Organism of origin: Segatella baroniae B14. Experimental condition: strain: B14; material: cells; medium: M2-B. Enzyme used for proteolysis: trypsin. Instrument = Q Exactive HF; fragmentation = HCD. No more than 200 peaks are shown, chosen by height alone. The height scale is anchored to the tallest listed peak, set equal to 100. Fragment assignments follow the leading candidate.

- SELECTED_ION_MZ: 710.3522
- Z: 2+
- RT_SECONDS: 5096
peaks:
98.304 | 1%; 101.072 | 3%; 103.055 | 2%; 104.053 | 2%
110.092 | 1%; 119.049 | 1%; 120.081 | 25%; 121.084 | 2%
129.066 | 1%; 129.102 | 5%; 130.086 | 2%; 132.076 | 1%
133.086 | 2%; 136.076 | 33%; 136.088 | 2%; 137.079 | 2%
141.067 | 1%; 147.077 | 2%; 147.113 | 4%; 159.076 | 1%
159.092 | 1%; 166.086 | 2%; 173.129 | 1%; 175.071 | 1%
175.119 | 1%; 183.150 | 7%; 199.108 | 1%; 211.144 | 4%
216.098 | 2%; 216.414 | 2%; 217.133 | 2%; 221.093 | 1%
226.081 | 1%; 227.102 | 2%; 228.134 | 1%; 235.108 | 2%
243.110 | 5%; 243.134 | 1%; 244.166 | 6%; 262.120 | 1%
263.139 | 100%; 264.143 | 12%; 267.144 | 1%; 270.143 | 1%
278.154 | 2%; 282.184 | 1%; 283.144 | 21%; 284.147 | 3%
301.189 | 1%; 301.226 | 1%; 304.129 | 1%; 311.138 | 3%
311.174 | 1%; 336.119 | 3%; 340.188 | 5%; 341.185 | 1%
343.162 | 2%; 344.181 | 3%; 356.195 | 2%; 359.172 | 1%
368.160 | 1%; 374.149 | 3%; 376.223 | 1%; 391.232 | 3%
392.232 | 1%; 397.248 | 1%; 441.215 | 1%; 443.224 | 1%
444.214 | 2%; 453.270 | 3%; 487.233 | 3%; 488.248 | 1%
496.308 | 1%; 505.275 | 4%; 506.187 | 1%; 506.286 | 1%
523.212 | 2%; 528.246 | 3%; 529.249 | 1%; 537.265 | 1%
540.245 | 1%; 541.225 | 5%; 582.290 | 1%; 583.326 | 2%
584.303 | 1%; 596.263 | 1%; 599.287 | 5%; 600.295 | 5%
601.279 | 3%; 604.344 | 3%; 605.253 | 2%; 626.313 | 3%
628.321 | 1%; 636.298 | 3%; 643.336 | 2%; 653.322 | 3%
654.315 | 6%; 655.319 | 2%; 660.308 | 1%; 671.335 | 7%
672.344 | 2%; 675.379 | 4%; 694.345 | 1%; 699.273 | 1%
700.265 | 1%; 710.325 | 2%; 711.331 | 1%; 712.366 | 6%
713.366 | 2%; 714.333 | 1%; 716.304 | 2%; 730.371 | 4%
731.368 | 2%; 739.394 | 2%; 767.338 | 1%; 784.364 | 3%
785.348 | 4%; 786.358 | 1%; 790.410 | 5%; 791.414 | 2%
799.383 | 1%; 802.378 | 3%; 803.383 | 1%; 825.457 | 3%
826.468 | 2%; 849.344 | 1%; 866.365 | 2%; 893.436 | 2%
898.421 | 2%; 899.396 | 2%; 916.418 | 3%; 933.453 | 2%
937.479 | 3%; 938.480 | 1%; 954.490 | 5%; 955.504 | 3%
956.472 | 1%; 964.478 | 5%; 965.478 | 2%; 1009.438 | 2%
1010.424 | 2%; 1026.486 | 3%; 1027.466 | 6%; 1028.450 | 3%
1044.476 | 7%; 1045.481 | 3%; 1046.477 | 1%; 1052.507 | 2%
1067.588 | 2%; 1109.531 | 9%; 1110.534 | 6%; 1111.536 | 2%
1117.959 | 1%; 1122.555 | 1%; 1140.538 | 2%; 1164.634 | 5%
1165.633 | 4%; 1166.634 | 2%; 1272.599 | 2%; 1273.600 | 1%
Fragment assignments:
mz,ion
101.072,a2
104.053,immonium M
120.081,immonium F
121.084,immonium F+i
129.066,b2
166.086,y1
183.150,int(IP-CO)
211.144,int(IP)
216.098,b3
228.134,int(NL)
243.110,int(NQ)
263.139,y2
264.143,y2+i
311.174,b4-H2O
343.162,int(LDN)
356.195,int(NQI)
359.172,int(NLM)
374.149,int(MNQ)
376.223,y3
487.233,int(LMNQ)
540.245,b6-H2O
541.225,b6-NH3
653.322,b7-H2O
654.315,b7-NH3
655.319,b7-NH3+i
671.335,b7
672.344,b7+i
784.364,b8-H2O
785.348,b8-NH3
786.358,b8-NH3+i
802.378,b8
803.383,b8+i
899.396,b9-NH3
916.418,b9
1044.476,b10
1045.481,b10+i
1046.477,b10+2i
1140.538,b11-NH3
Call: AGSLDNLMNQIPF (0.99)
Modifications: none; Elemental formula: C62H98N16O20S; Theoretical neutral mass: 1418.6864 Da; Error: +2.4 ppm; Bonds covered: 8 of 12; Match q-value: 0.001; From protein: Uncharacterized protein (PBR_0863, D8E0N6); Measured neutral mass: 1418.690 Da; Cleavage: one end was not made by the enzyme; Stretches of unproven order: A1-G2, L4-L7